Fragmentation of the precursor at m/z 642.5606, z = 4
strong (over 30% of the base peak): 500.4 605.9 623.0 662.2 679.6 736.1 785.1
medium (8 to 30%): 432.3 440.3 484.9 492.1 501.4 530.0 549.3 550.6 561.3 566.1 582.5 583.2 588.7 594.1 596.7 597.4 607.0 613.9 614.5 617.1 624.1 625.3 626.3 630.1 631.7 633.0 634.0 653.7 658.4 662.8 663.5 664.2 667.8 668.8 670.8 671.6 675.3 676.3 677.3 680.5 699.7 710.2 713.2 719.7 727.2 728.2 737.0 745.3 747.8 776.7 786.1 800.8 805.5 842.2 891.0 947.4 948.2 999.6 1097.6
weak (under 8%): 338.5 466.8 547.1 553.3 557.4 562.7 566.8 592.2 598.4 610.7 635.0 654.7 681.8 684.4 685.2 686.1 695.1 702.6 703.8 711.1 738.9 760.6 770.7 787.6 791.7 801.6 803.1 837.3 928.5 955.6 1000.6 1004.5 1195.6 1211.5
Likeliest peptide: KDQQSAFYEILNMPNLNEEQR, very strong, 99%
Mods: none | Intensity explained: 44% | Bond coverage: 11 of 20 | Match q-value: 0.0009 | Protein match: Immunoglobulin G-binding protein A (spa, P38507) | Protein's organism: Staphylococcus aureus | Specificity: one end was not made by the enzyme | Residues whose order the peaks leave open: K1-A6, P14-L16, E19-R21
Labelled peaks:
y3+ 432.3
y4+ 561.3
y5+ 675.3
y8+ 999.6
y10++ 623.0
y11++ 679.6
y12++ 736.1
y13++ 800.8
y15++ 955.6
b6+ 658.4
b7+ 805.5
b8++ 484.9
b9+ 1097.6
b9++ 549.3
b10++ 605.9
b11++ 662.2
b12++ 719.7
b13++ 785.1
b4+ or y8++ 500.4
y5+ iso1 676.3
y8+ iso1 1000.6

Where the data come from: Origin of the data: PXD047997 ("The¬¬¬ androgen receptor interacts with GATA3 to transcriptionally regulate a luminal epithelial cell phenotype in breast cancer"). Sample from Homo sapiens. Sample details: material: breast cancer cell line chromatin; extract: chromatin immunoprecipitation (RIME). Proteolytic enzyme: trypsin. Instrument: LTQ Orbitrap Velos; fragmentation: CID. Fragment masses are of low resolution, good to about 0.5 m/z.